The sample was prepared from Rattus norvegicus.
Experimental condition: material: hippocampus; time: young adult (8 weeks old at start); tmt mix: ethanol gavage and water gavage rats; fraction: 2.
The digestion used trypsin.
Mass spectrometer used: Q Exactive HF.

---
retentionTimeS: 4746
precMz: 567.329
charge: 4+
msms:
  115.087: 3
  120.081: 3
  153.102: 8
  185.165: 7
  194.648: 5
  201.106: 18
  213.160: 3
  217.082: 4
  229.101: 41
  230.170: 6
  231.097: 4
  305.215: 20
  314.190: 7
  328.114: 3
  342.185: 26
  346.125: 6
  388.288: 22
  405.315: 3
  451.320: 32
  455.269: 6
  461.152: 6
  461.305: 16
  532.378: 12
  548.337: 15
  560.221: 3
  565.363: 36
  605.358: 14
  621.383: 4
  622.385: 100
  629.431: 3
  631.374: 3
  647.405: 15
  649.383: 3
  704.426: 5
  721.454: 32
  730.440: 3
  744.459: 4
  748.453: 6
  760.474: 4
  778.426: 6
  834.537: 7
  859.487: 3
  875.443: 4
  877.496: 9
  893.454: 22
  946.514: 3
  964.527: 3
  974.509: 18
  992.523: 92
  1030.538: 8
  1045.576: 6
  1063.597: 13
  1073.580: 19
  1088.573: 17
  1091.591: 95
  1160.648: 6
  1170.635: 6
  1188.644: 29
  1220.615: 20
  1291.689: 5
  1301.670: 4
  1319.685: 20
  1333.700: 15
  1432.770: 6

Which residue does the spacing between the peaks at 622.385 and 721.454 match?
The peaks are 99.069 apart, matching valine (V) with residue mass 99.068.

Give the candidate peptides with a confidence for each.
1. VK(tmtpro)DTEDVPMILVGNK(tmtpro) (prob. 99%)

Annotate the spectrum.
185.165 = int. LV-CO, 201.106 = int. PM-CO, 213.160 = int. LV, 217.082 = int. DT, 229.101 = int. PM, 231.097 = int. TE, 305.215 = intact tag, 328.114 = int. DTE-H2O, 342.185 = int. PMI, 346.125 = int. DTE, 451.320 = y1, 455.269 = int. PMIL, 461.152 = int. DTED, 532.378 = b2, 548.337 = y2-NH3, 565.363 = y2, 605.358 = y3-NH3, 622.385 = y3, 631.374 = int. K(tmtpro)DT-H2O, 647.405 = b3, 649.383 = int. K(tmtpro)DT, 704.426 = y4-NH3, 721.454 = y4, 730.440 = b4-H2O, 748.453 = b4, 778.426 = int. K(tmtpro)DTE, 834.537 = y5, 859.487 = b5-H2O, 877.496 = b5, 964.527 = a6, 974.509 = b6-H2O, 992.523 = b6, 1063.597 = a7, 1073.580 = b7-H2O, 1091.591 = b7, 1160.648 = a8, 1170.635 = b8-H2O, 1188.644 = b8, 1291.689 = a9, 1301.670 = b9-H2O, 1319.685 = b9, 1432.770 = b10